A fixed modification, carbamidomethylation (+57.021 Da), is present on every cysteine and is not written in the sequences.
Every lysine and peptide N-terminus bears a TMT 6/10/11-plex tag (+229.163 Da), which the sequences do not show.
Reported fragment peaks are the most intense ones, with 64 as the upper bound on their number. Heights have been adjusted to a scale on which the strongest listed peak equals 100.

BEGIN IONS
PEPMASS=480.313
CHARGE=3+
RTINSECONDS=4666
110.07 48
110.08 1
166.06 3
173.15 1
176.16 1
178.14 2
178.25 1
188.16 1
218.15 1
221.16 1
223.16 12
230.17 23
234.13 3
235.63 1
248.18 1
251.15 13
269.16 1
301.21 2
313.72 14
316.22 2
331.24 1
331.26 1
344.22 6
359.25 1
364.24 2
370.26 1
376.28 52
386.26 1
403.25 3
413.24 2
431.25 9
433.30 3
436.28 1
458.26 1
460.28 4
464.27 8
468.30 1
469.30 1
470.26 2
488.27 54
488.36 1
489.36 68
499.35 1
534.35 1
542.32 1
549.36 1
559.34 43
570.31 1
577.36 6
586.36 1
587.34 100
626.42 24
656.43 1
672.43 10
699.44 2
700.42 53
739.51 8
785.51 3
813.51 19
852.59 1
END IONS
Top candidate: NSGVILHLK (0.99)
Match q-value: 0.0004; Species: Desulfitobacterium hafniense; Precursor neutral mass: 1437.917 Da; Stretches of unproven order: none
Explained peaks: b4 = 587.34; y2 = 489.36; b3 = 488.27; b5 = 700.42; y1 = 376.28; imm H = 110.07; a4 = 559.34; y3 = 626.42; whole tag = 230.17; b6 = 813.51; y3(2+) = 313.72; internal-LH = 251.15; internal-LH-28 = 223.16; a5 = 672.43; b2 = 431.25; y4 = 739.51; b1 = 344.22; a3 = 460.28; a6 = 785.51; a2 = 403.25; internal-ILH = 364.24; a1 = 316.22; b3-18 = 470.26; b2-18 = 413.24; b4-17 = 570.31; y5 = 852.59; y1-17 = 359.25; y4(2+) = 370.26

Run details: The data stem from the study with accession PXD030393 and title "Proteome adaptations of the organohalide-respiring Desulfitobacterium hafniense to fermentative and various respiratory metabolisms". Sample organism: Desulfitobacterium hafniense DCB-2. Sample details: strain: DCB-2; material: cells; extract: OFF-Gel peptide fraction; fraction: 12. The proteins were cleaved with trypsin. Mass spectrometer: Orbitrap Fusion Lumos. Fragmentation method: HCD.